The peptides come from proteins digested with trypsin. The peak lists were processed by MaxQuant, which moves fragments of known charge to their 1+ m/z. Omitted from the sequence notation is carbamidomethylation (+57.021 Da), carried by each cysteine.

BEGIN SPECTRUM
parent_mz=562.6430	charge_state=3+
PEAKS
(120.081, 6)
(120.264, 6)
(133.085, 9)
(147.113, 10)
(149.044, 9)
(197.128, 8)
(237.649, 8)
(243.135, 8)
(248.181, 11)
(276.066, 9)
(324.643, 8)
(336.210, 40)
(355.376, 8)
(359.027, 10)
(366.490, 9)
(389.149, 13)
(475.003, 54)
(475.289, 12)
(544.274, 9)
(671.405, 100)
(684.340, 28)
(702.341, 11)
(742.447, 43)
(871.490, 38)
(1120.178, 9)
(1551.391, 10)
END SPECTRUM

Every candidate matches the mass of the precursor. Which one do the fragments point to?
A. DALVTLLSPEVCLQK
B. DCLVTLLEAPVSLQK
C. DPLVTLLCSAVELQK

Choice B, DCLVTLLEAPVSLQK. Matching the b and y ions to the spectrum gives 1 for A, 9 for B and 1 for C.

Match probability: 99%
Explained peaks:
y1: 147.11
y4: 475.29
y6: 671.41
y6^2: 336.21
y7: 742.45
y8: 871.49
b2: 276.07
b3: 389.15
b6: 702.34
b6-18: 684.34
int PV: 197.13
int LE: 243.14